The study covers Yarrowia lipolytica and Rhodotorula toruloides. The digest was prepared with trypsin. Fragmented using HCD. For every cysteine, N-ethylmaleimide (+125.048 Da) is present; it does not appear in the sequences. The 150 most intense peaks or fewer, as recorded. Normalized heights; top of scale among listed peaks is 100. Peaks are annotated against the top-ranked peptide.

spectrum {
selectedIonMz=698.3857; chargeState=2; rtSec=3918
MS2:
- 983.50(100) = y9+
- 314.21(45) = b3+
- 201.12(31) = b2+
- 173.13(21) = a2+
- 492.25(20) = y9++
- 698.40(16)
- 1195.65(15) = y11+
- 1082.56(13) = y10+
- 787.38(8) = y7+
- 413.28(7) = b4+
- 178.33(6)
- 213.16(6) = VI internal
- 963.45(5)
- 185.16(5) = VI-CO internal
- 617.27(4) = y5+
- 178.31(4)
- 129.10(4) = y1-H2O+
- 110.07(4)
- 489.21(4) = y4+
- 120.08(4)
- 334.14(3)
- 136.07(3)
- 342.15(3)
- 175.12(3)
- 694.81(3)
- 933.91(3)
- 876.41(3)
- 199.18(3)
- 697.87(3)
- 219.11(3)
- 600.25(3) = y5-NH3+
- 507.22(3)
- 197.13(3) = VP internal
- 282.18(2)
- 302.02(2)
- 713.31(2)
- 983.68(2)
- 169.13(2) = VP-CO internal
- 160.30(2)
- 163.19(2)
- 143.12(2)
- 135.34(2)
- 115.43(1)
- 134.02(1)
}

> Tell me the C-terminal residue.
Lysine, i.e. K.

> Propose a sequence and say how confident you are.
TVIVPVAVQGCGK, near certain